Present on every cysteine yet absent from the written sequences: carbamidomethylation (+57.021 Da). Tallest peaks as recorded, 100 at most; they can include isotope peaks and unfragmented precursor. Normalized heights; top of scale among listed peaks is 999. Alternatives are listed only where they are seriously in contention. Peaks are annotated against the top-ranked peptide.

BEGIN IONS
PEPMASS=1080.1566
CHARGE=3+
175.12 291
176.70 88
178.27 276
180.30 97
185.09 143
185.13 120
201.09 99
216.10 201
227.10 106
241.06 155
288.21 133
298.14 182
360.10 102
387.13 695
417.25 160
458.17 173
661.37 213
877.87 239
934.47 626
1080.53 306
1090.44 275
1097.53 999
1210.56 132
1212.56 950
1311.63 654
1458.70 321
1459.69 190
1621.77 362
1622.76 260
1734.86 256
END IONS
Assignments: 175.12 = y1, 417.25 = y3, 661.37 = y5, 934.47 = y8, 1097.53 = y9, 1212.56 = y10, 1311.63 = y11, 1458.70 = y12, 1621.77 = y13, 1090.44 = b9, 185.13 = int(LA), 201.09 = int(AE), 216.10 = int(SQ), 360.10 = int(EDD)
First choice: CEKEDDLAELASQQYFVDYGSEMILER
P(correct): 0.90
Formula: C139H212N34O51S2 | Calculated monoisotopic mass: 3237.4482 Da | Error: -0.1 ppm | Cleavages seen: 10 of 26 | Neutral mass: 3237.448 Da | Order taken from the database: C1-E9, L10-Q14, G20-E22, M23-I24, L25-E26

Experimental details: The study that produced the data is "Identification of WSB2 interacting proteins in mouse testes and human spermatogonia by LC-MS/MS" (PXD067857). Organisms in this study: Homo sapiens and Mus musculus. Sample conditions: material: testis lysate; treatment: control IgG pull-down. Digest: trypsin. The mass spectrometer was Orbitrap Fusion Lumos. Where isotope peaks gave a fragment's charge, it was converted to its singly charged m/z.